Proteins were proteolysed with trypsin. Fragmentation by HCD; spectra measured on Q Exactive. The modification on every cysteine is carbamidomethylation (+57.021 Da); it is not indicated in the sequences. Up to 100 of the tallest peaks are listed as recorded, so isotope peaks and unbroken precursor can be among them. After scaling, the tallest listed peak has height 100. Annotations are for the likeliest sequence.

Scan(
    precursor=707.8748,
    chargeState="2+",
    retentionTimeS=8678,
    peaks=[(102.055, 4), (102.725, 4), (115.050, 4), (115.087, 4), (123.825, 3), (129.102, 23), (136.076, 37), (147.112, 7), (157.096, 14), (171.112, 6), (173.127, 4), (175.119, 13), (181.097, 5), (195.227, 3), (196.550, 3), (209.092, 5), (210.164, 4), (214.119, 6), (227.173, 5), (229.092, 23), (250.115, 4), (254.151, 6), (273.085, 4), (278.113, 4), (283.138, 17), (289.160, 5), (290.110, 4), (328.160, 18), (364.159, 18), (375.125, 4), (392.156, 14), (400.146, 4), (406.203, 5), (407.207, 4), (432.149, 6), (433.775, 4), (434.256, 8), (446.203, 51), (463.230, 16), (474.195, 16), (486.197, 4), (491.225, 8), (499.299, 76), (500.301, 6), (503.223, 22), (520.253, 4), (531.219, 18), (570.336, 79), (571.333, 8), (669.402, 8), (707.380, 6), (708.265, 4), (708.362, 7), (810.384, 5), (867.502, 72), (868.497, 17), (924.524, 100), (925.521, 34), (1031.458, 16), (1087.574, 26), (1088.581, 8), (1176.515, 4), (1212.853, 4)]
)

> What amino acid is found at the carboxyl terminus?
Arginine (R).

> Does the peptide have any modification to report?
No, none.

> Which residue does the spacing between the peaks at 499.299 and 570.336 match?
The spacing of 71.037 matches alanine (A), whose residue mass is 71.037.

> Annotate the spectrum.
y1: 175.119
y2: 289.160
y4: 499.299
y5: 570.336
y6: 669.402
y8: 867.502
y8++: 434.256
y9: 924.524
y10: 1087.574
b2: 157.096
b3: 214.119
b4: 328.160
b5: 491.225
b5-NH3: 474.195
b6-NH3: 531.219
a2: 129.102
a5: 463.230
int GG: 115.050
int VA: 171.112
int GGN: 229.092
int NY: 278.113
int GGNY: 392.156
imm. Y: 136.076
y4 M+1: 500.301
y8 M+1: 868.497
y9 M+1: 925.521
y10 M+1: 1088.581

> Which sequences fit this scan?
VGGNYGPTVAPLNR (99%)

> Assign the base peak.
The identity of the m/z 924.524 peak is y9: the last 9 residues (GPTVAPLNR), charge 1+.

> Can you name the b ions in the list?
b2, b3, b4 and b5.

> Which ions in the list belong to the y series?
y1, y2, y4, y5, y6, y8, y9 and y10.

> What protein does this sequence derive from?
Branched-chain-amino-acid aminotransferase (TRIADDRAFT_61621, B3SBH7, Trichoplax adhaerens), residues 200 to 213.